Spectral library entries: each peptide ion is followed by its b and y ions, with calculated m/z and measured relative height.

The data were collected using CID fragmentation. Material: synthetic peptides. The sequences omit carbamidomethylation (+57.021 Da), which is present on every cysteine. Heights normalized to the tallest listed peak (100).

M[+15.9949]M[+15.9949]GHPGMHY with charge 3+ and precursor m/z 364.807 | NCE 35
182.081	20	y1
245.083	4	b4^2+
254.105	1	y4^2+
295.078	46	b2
302.631	100	y5^2+
319.140	4	y2
322.120	58	b6^2+
371.160	3	y6^2+
387.640	1	b7^2+
399.671	28	y7^2+
450.181	20	y3
456.170	34	b8^2+
473.189	28	y8^2+
489.158	23	b4
586.211	1	b5
604.255	7	y5
643.233	1	b6
774.273	1	b7

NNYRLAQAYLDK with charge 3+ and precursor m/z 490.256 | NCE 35
147.113	5	y1
229.093	14	b2
262.140	6	y2
269.647	3	y4^2+
305.166	7	y5^2+
331.174	3	b5^2+
366.693	19	b6^2+
369.195	13	y6^2+
375.224	14	y3
392.156	7	b3
404.714	7	y7^2+
430.722	18	b7^2+
461.256	10	y8^2+
466.241	14	b8^2+
538.287	22	y4
539.306	25	y9^2+
547.773	3	b9^2+
548.258	6	b4
604.315	10	b10^2+
609.324	42	y5
620.838	100	y10^2+
661.342	9	b5
661.828	9	b11^2+
677.859	18	y11^2+
732.379	5	b6
737.383	31	y6
808.420	4	y7
860.437	2	b7
921.504	1	y8
931.474	1	b8
1094.538	1	b9

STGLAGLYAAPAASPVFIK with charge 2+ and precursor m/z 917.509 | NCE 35
260.197	1	y2
359.193	1	b4
407.265	3	y3
430.230	2	b5
465.276	1	y9^2+
487.251	1	b6
500.795	1	y10^2+
506.334	1	y4
536.313	1	y11^2+
600.335	6	b7
603.386	8	y5
674.387	1	y13^2+
690.419	10	y6
738.417	1	y15^2+
761.456	4	y7
763.398	8	b8
794.958	1	y16^2+
823.469	1	y17^2+
832.493	2	y8
834.436	16	b9
905.473	34	b10
929.545	100	y9
1000.583	46	y10
1002.525	7	b11
1071.620	36	y11
1073.563	8	b12
1144.600	8	b13
1231.632	4	b14
1234.683	31	y12
1347.767	2	y13
1404.789	8	y14
1427.753	2	b16
1475.826	2	y15
1574.821	2	b17
1588.910	1	y16
1687.905	2	b18

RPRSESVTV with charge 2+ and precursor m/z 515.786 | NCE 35
219.134	31	y2
249.151	5	b4^2+
254.161	34	b2
313.672	74	b5^2+
318.202	2	y3
357.188	32	b6^2+
389.209	6	y7^2+
405.234	3	y4
406.722	44	b7^2+
410.262	8	b3
437.735	5	y8^2+
457.246	100	b8^2+
497.294	10	b4
534.277	1	y5
621.309	2	y6
626.337	4	b5
713.369	2	b6
777.410	35	y7
812.437	8	b7
874.463	35	y8
913.485	1	b8

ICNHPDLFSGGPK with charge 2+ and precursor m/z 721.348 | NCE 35
244.166	1	y2
274.122	3	b2
301.187	1	y3
353.200	1	y7^2+
358.208	2	y4
369.155	1	b6^2+
388.165	3	b3
425.697	1	b7^2+
445.241	4	y5
459.240	1	y9^2+
499.232	1	b8^2+
525.224	20	b4
527.769	7	y10^2+
571.258	1	b10^2+
584.791	14	y11^2+
592.309	4	y6
622.277	2	b5
648.296	1	b12^2+
664.806	19	y12^2+
705.393	11	y7
737.304	5	b6
820.420	4	y8
850.388	3	b7
917.473	100	y9
997.456	4	b8
1054.532	10	y10
1084.488	1	b9
1141.510	1	b10
1168.575	10	y11
1198.531	4	b11
1295.584	1	b12
1328.605	1	y12

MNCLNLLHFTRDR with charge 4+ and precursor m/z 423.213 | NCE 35
149.421	1	y3^3+
175.119	2	y1
183.103	1	y4^3+
232.126	1	y5^3+
246.091	8	b2
274.151	1	y4^2+
277.812	4	y6^3+
290.146	1	y2
315.507	3	y7^3+
347.685	4	y5^2+
353.202	3	y8^3+
391.216	6	y9^3+
406.121	5	b3
416.215	18	y6^2+
428.911	2	y10^3+
446.247	1	y3
467.569	1	b11^3+
472.757	21	y7^2+
482.254	67	y11^3+
498.741	1	b8^2+
519.205	1	b4
520.268	100	y12^3+
529.299	10	y8^2+
547.295	1	y4
572.276	1	b9^2+
586.320	16	y9^2+
622.799	1	b10^2+
633.248	3	b5
642.862	8	y10^2+
694.363	1	y5
722.878	1	y11^2+
746.332	3	b6
758.363	1	b12^2+
779.899	1	y12^2+
831.422	1	y6

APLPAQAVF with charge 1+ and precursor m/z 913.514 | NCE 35
265.155	1	y2
282.181	2	b3
336.192	1	y3
379.234	6	b4
450.271	12	b5
464.250	4	y4
535.287	2	y5
578.330	20	b6
632.340	87	y6
649.367	33	b7
745.424	12	y7
748.435	100	b8
842.477	3	y8

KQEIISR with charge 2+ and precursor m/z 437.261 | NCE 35
175.119	12	y1
250.147	3	b4^2+
257.161	5	b2
262.151	9	y2
306.689	1	b5^2+
309.184	1	y5^2+
350.205	1	b6^2+
373.214	5	y6^2+
375.235	12	y3
386.203	5	b3
488.319	15	y4
499.287	3	b4
612.372	4	b5
617.362	57	y5
699.404	7	b6
745.420	100	y6

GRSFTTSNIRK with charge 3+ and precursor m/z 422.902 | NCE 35
147.113	14	y1
208.653	3	y3^2+
214.130	4	b2
265.674	19	y4^2+
275.143	12	b5^2+
301.162	6	b3
303.214	51	y2
309.190	63	y5^2+
325.666	4	b6^2+
359.714	61	y6^2+
369.182	2	b7^2+
410.238	4	y7^2+
416.298	100	y3
426.204	1	b8^2+
448.230	23	b4
482.746	1	b9^2+
483.772	5	y8^2+
527.288	13	y9^2+
530.341	80	y4
549.278	52	b5
560.797	68	b10^2+
605.339	3	y10^2+
617.373	83	y5
650.326	32	b6
718.421	21	y6
737.358	10	b7
819.468	1	y7
851.401	6	b8
964.485	1	b9
966.537	1	y8

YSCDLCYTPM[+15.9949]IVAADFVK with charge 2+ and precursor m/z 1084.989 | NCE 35
393.250	6	y3
411.133	3	b3
505.273	3	y9^2+
508.277	8	y4
526.160	8	b4
579.314	9	y5
604.323	2	y11^2+
639.244	14	b5
650.351	23	y6
685.855	2	y12^2+
749.419	19	y7
799.275	16	b6
822.412	6	y14^2+
862.503	8	y8
879.926	4	y15^2+
959.941	6	y16^2+
962.338	35	b7
1003.457	7	y17^2+
1009.539	37	y9
1063.386	36	b8
1106.591	100	y10
1160.439	3	b9
1207.639	56	y11
1307.474	4	b10
1370.702	31	y12
1420.558	6	b11
1519.627	10	b12
1530.733	33	y13
1590.664	7	b13
1643.817	5	y14
1661.701	7	b14
1758.844	4	y15
1776.728	4	b15
1918.875	1	y16
1923.796	1	b16

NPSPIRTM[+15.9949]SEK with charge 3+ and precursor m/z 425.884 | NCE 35
147.113	2	y1
182.097	1	y3^2+
212.103	30	b2
255.615	1	y4^2+
276.155	1	y2
299.135	7	b3
306.139	3	y5^2+
333.190	1	b6^2+
363.187	8	y3
384.189	91	y6^2+
440.731	3	y7^2+
457.232	1	b8^2+
489.258	100	y8^2+
500.748	2	b9^2+
510.223	1	y4
532.774	92	y9^2+
565.269	5	b10^2+
581.300	60	y10^2+
611.271	3	y5
767.372	1	y6

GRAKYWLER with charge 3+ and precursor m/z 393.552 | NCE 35
143.087	1	b3^2+
175.119	18	y1
207.135	2	b4^2+
209.126	2	y3^2+
214.130	6	b2
285.167	4	b3
288.666	33	b5^2+
302.166	11	y4^2+
304.162	30	y2
381.706	30	b6^2+
383.698	9	y5^2+
413.262	47	b4
417.246	100	y3
438.248	11	b7^2+
447.745	2	y6^2+
483.264	5	y7^2+
502.769	4	b8^2+
561.314	1	y8^2+
576.325	11	b5
603.325	46	y4
762.405	1	b6
766.388	6	y5
875.489	1	b7
894.483	1	y6
965.520	1	y7
1004.531	1	b8

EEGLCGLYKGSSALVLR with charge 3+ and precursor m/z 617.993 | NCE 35
175.119	1	y1
250.681	2	y4^2+
259.092	4	b2
286.200	2	y5^2+
288.203	10	y2
316.114	1	b3
329.716	7	y6^2+
373.232	6	y7^2+
387.271	39	y3
401.743	2	y8^2+
429.198	5	b4
465.790	28	y9^2+
500.355	59	y4
525.750	8	b9^2+
547.322	47	y10^2+
554.261	11	b10^2+
571.393	53	y5
589.229	39	b5
597.777	14	b11^2+
603.864	21	y11^2+
632.375	100	y12^2+
641.293	4	b12^2+
658.425	62	y6
676.811	2	b13^2+
712.390	66	y13^2+
733.353	10	b14^2+
745.457	15	y7
759.334	9	b7
768.932	6	y14^2+
782.887	4	b15^2+
797.443	66	y15^2+
802.478	40	y8
839.429	5	b16^2+
861.964	6	y16^2+
922.398	4	b8
930.573	1	y9
1050.492	1	b9
1093.636	1	y10
1107.514	1	b10
1194.546	1	b11
1206.720	1	y11
1263.742	3	y12
1352.615	1	b13